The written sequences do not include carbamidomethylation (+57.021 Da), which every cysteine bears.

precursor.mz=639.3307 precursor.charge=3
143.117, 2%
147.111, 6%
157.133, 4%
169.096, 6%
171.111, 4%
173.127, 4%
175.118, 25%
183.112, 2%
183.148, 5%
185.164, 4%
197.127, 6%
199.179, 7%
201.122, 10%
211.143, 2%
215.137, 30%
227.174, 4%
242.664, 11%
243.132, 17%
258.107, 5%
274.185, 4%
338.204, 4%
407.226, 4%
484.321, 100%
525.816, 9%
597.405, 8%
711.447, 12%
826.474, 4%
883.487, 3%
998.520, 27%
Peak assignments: y4 484.321, a2 215.137, y9 998.520, y1 175.118, b2 243.132, y6 711.447, y4^2+ 242.664, LS internal 201.122, y5 597.405, IL-CO internal 199.179, LP-CO internal 183.148, QE internal 258.107, IL internal 227.174, LS-CO internal 173.127, y7 826.474, y2 274.185, b3-H2O 338.204, y8 883.487, LS-H2O internal 183.112, LP internal 211.143
Leading candidate: EILSAQEFDGDNLPIVR
Chance of being right: 0.99
Mods: none
Formula: C84H134N22O29
Intensity explained: 87%
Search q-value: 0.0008
Stretches of unproven order: E1-I2, L3-F8, P14-I15

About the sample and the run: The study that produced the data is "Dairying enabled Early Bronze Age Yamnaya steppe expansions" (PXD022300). The sample: organism: Homo sapiens; material: dental calculus (ancient). Proteins were digested with trypsin. The instrument was Q Exactive HF.